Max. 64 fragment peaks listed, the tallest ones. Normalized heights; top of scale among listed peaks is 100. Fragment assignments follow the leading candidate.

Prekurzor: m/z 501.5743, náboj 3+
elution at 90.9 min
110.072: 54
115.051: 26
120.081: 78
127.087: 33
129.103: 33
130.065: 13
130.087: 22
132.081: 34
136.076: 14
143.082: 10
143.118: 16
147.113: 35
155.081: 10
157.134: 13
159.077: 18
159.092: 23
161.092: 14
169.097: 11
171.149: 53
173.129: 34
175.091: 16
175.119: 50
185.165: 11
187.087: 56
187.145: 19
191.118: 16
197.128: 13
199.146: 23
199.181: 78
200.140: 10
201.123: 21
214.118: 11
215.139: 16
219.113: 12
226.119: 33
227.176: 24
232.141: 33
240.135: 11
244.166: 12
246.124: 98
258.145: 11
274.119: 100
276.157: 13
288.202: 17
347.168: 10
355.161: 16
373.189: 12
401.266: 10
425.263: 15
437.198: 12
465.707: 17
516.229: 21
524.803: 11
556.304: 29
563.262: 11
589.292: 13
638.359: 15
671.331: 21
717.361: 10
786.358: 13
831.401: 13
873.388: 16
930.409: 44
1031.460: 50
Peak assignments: 175.119 (y1), 288.202 (y2), 425.263 (y3), 556.304 (y4), 671.331 (y5), 786.358 (y6), 873.388 (y7), 437.198 (y7++), 930.409 (y8), 465.707 (y8++), 1031.460 (y9), 516.229 (y9++), 274.119 (b2), 373.189 (b3), 717.361 (b7), 246.124 (a2), 240.135 (VTG-H2O internal), 258.145 (VTG internal), 110.072 (Imm-H), 159.092 (Imm-W)
Leading candidate: SWVVTGSDDMHIR
Confidence: near certain, 99%
Modifications: none | Mass error: +1.8 ppm | Intensity explained: 39% | Backbone bonds with an ion: 11 of 12 | Protein: Probable coatomer subunit beta' (copb-2, Q20168) | Organism: Caenorhabditis elegans | Neutral mass: 1501.701 Da | Residues the ladder does not order: S1-W2

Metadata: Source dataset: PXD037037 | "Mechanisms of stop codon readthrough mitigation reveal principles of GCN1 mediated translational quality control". The study covers Caenorhabditis elegans and Homo sapiens. Enzyme: trypsin. Instrument: Q Exactive HF, HCD.